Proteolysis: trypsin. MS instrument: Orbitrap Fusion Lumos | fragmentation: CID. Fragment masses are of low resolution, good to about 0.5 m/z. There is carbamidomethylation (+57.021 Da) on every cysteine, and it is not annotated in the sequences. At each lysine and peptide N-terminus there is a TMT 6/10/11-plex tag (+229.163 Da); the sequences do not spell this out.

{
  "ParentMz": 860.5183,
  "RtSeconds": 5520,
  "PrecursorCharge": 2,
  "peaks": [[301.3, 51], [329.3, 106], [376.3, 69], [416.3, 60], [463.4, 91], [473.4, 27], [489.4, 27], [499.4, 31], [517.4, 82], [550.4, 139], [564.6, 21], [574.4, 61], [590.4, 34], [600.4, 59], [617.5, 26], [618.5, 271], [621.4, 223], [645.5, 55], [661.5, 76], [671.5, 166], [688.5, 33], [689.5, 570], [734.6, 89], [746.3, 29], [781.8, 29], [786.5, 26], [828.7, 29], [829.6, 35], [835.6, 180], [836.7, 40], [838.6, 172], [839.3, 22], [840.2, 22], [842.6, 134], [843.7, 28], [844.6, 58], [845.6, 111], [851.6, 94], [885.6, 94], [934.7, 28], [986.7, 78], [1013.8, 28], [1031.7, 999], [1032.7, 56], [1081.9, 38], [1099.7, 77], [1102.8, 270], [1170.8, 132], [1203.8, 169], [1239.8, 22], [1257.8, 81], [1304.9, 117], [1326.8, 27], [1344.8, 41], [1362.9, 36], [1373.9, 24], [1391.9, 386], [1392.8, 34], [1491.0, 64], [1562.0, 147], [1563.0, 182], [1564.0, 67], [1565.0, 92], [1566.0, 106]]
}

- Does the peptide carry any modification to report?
  The answer is no.

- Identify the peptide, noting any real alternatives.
  VSTTAPVTLASSK
Certainty: firm
Next best: none

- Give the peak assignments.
  301.3 a1, 329.3 b1, 376.3 y1, 416.3 b2, 463.4 y2, 489.4 a3, 499.4 b3-H2O, 517.4 b3, 550.4 y3, 590.4 a4, 600.4 b4-H2O, 618.5 b4, 621.4 y4, 661.5 a5, 671.5 b5-H2O, 689.5 b5, 734.6 y5, 786.5 b6, 835.6 y6, 836.7 y6 isotope, 851.6 precursor-H2O++, 885.6 b7, 934.7 y7, 986.7 b8, 1013.8 y8-H2O, 1031.7 y8, 1032.7 y8 isotope, 1081.9 b9-H2O, 1099.7 b9, 1102.8 y9, 1170.8 b10, 1203.8 y10, 1239.8 b11-H2O, 1257.8 b11, 1304.9 y11, 1326.8 b12-H2O, 1344.8 b12, 1373.9 y12-H2O, 1391.9 y12, 1392.8 y12 isotope

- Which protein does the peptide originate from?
  Probable JmjC domain-containing histone demethylation protein 2C (JMJD1C, Q15652), residues 1450 to 1462.